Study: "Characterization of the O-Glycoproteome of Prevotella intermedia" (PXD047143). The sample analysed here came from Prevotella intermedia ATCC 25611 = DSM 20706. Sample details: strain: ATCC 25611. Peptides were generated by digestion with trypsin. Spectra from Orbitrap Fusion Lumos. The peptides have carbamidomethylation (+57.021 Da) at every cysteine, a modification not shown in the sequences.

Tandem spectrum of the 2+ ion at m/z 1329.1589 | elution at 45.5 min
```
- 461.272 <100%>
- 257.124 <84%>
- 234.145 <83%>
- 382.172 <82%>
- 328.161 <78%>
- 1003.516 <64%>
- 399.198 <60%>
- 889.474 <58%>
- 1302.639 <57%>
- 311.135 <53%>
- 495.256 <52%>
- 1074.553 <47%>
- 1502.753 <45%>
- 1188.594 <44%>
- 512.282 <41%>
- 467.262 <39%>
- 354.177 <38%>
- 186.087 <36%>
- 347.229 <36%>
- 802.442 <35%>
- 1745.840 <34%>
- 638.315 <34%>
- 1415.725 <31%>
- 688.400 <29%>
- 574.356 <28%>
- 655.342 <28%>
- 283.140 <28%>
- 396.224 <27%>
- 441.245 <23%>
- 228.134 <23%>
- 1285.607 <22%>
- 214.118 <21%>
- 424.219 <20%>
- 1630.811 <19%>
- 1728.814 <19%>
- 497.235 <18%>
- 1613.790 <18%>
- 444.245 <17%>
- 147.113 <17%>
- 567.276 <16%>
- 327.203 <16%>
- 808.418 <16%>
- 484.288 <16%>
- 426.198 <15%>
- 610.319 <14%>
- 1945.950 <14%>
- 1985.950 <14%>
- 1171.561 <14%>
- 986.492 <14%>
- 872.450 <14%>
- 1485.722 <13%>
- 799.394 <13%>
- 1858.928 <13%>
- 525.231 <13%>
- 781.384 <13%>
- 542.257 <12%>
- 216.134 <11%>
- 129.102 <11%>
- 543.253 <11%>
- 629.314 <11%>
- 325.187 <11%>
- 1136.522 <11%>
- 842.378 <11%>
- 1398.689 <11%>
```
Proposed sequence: not identified
Precursor neutral mass: 2656.303 Da